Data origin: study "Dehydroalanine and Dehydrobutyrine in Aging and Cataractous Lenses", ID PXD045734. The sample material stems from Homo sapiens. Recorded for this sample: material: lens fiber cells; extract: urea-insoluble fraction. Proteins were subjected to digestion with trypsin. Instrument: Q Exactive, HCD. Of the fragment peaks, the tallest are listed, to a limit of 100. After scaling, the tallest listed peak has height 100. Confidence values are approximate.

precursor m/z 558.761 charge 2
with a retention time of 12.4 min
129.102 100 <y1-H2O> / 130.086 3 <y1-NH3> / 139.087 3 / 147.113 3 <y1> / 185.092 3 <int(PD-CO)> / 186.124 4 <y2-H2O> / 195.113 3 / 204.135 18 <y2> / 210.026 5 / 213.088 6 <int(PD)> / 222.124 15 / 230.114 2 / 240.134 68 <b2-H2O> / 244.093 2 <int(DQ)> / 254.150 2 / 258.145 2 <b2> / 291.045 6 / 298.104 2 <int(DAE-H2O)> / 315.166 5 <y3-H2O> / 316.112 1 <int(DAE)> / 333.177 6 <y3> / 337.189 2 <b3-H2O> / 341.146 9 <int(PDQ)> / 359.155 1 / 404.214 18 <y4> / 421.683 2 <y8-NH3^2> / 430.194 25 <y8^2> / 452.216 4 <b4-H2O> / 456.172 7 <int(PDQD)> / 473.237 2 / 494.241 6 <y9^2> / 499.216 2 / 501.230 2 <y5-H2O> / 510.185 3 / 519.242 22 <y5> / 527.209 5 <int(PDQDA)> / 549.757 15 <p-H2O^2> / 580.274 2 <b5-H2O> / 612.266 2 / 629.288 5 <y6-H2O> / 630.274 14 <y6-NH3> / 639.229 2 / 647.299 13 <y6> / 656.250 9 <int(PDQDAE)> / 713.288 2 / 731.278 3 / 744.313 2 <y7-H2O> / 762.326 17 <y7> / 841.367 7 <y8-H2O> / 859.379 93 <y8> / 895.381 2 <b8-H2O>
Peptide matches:
1. EKPDQDAEGK (confident)
Mods: none | Monoisotopic mass: 1115.5095 Da | Bond coverage: 9 of 9 | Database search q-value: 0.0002 | Stretches of unproven order: none